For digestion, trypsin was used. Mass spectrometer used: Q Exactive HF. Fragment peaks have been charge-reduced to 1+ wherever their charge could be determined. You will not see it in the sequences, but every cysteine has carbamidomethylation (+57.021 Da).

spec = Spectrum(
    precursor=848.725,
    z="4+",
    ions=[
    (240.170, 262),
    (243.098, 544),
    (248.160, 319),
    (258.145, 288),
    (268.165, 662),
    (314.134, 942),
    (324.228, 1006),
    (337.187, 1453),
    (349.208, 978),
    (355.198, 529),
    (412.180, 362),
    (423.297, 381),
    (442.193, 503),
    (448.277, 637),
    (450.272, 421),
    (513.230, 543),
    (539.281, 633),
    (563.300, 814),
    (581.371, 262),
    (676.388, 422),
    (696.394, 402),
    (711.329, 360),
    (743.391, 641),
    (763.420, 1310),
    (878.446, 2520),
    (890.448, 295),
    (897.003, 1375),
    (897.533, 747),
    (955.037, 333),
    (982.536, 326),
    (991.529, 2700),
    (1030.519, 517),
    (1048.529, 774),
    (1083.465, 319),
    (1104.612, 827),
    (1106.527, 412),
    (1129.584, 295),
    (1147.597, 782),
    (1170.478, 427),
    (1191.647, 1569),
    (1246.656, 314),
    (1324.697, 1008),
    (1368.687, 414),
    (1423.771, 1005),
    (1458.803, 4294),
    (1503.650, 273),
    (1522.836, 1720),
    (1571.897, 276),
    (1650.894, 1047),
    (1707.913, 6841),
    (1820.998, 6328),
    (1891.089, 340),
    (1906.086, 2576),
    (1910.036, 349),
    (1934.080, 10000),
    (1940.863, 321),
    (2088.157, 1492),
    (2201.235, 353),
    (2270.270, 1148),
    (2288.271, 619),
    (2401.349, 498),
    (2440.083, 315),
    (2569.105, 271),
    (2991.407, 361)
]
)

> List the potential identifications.
1. IRELIGGAGDRADVVQGILPGLSLLDSIDVTTK, 99%

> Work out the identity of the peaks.
mz,ion
248.160,y2
349.208,y3
448.277,y4
563.300,y5
676.388,y6
763.420,y7
878.446,y8
991.529,y9
1104.612,y10
1191.647,y11
1458.803,y14
1571.897,y15
982.536,b10
1324.697,b13
1423.771,b14
1522.836,b15
1650.894,b16
1707.913,b17
1820.998,b18
1934.080,b19
2088.157,b21
2201.235,b22
2288.271,b23
2401.349,b24
2270.270,b23-H2O
1906.086,a19
258.145,internal GLS
268.165,internal LPG
324.228,internal ILP
355.198,internal PGLS

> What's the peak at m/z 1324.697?
The ion at m/z 1324.697 is b13, corresponding to the first 13 residues (IRELIGGAGDRAD), charge 1+.

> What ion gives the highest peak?
For m/z 1934.080, the assignment is b19: the first 19 residues (IRELIGGAGDRADVVQGIL), charge 1+.

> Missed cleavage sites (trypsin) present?
The missed-cleavage count is 2, with no cut after R2 and R11.